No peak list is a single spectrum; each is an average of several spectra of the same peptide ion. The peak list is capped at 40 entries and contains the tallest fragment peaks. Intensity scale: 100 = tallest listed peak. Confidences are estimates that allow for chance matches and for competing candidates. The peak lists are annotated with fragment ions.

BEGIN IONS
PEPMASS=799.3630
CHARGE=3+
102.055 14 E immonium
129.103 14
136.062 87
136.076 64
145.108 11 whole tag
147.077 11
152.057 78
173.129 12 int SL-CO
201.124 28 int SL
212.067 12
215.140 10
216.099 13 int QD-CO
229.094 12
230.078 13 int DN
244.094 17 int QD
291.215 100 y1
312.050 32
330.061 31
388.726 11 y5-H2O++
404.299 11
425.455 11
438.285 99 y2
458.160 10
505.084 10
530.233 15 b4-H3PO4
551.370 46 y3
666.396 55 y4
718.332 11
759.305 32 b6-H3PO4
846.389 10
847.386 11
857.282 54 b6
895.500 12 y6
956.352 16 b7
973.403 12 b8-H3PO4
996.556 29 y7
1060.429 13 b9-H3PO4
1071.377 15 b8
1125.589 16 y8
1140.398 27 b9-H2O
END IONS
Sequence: (itraq4)-SNS(ph)DNDVDSLETTQDIFK(itraq4)
Confidence: 75%
Could also be: (itraq4)-S(ph)NSDNDVDSLETTQDIFK(itraq4) (confidence 25%)
The fragments leave the site open.

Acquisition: Material from Plasmodium falciparum was analysed. Note that fragmentation was by HCD.